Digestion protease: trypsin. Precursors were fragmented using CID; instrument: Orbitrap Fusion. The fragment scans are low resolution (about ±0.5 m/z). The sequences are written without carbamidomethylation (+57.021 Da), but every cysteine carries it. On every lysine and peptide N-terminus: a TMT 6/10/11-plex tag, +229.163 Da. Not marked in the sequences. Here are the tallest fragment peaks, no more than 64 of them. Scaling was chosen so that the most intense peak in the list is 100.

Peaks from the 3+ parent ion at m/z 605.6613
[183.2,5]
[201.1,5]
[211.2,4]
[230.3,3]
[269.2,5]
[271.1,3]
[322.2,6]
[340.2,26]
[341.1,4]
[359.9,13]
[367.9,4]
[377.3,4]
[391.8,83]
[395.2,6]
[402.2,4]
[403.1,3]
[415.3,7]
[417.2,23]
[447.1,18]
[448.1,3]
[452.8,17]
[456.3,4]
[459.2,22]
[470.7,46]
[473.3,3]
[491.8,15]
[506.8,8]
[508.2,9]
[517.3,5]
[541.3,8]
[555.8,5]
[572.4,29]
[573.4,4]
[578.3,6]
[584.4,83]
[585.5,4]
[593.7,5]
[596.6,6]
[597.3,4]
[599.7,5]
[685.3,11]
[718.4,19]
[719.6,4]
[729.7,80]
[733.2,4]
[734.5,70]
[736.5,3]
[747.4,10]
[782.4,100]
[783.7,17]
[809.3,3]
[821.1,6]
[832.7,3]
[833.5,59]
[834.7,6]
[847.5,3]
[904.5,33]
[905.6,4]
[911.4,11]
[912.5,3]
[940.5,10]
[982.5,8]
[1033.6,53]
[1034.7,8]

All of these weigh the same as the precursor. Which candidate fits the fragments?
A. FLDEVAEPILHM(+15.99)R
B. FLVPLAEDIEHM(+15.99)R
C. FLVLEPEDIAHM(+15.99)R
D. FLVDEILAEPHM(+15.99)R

Option A: FLDEVAEPILHM(+15.99)R.

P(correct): 99%
Matched peaks: 322.2 [y2+] | 377.3 [b1+] | 391.8 [y6++] | 452.8 [b6++] | 456.3 [y7++] | 459.2 [y3+] | 491.8 [y8++] | 508.2 [b7-H2O++] | 517.3 [b7++] | 541.3 [y9++] | 572.4 [y4+] | 573.4 [y4+ 13C] | 685.3 [y5+] | 734.5 [b4+] | 747.4 [b11++] | 782.4 [y6+] | 821.1 [b12++] | 833.5 [b5+] | 904.5 [b6+] | 905.6 [b6+ 13C] | 911.4 [y7+] | 912.5 [y7+ 13C] | 982.5 [y8+] | 1033.6 [b7+] | 1034.7 [b7+ 13C]